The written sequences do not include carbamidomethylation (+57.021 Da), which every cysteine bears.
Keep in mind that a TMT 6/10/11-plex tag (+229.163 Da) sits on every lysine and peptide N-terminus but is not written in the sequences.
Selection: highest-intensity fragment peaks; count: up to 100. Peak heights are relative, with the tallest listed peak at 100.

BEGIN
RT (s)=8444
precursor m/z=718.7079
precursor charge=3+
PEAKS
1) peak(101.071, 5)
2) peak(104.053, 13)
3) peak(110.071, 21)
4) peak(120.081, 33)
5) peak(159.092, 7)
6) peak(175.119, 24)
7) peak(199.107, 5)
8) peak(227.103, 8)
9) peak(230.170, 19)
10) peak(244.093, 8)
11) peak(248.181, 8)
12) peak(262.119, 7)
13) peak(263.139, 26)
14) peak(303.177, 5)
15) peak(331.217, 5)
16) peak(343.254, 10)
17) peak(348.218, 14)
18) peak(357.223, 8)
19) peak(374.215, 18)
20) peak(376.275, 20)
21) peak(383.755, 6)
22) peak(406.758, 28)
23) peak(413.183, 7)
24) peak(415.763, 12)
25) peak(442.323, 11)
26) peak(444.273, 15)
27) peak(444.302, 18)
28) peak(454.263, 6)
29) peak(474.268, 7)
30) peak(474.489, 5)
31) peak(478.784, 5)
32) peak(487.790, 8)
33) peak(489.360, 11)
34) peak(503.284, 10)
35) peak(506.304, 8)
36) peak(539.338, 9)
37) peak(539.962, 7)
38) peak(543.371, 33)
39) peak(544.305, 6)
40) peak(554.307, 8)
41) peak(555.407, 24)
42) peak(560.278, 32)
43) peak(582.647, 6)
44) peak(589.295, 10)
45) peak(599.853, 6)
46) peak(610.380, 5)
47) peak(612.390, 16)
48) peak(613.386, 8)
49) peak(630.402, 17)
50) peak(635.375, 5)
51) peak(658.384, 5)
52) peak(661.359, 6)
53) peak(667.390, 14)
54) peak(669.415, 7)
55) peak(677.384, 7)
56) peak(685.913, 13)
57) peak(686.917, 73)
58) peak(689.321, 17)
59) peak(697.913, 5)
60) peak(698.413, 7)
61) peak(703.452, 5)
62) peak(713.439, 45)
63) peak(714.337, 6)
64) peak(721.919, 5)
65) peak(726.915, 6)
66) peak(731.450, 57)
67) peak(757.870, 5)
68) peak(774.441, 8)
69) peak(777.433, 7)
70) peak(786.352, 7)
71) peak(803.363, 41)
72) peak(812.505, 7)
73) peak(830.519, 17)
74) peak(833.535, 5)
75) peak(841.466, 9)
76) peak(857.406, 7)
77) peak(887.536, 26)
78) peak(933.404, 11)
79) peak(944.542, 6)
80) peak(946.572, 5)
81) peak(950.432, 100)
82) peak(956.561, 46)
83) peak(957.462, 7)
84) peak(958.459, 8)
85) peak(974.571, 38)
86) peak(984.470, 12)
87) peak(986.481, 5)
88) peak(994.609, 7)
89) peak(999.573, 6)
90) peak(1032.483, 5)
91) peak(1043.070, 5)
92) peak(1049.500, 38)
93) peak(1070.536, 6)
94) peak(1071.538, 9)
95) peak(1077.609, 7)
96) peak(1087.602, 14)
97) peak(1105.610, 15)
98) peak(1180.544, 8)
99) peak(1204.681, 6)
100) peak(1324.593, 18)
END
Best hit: TLVSTVGSMVFNEGEAQR [almost certain, 99%]
Mass error: +1.4 ppm
Backbone bonds with an ion: 16 of 17
Protein's organism: Felis catus
Observed mass: 2153.102 Da
Order not shown by the fragments: G14-E15
Identified fragments: {"Imm-Q": 101.071, "Imm-M": 104.053, "Imm-F": 120.081, "y1": 175.119, "tag ion": 230.170, "internal NE": 244.093, "internal FN": 262.119, "y2": 303.177, "b1": 331.217, "y3": 374.215, "b2": 444.302, "b3": 543.371, "y5": 560.278, "b4-H2O": 612.390, "b4": 630.402, "y6": 689.321, "a5": 703.452, "b5-H2O": 713.439, "b5": 731.450, "y7": 803.363, "b6-H2O": 812.505, "b6": 830.519, "b7": 887.536, "y8-NH3": 933.404, "a8": 946.572, "y8": 950.432, "b8-H2O": 956.561, "b8": 974.571, "y9-NH3": 1032.483, "y9": 1049.500, "a9": 1077.609, "b9-H2O": 1087.602, "b9": 1105.610, "y10": 1180.544, "b10": 1204.681, "y12": 1324.593}

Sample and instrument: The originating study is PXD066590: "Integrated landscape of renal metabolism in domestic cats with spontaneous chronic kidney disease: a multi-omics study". The sample comes from Felis catus. Conditions of this sample: material: kidney medulla. The protease here was trypsin. The peptides were measured on Orbitrap Fusion Lumos.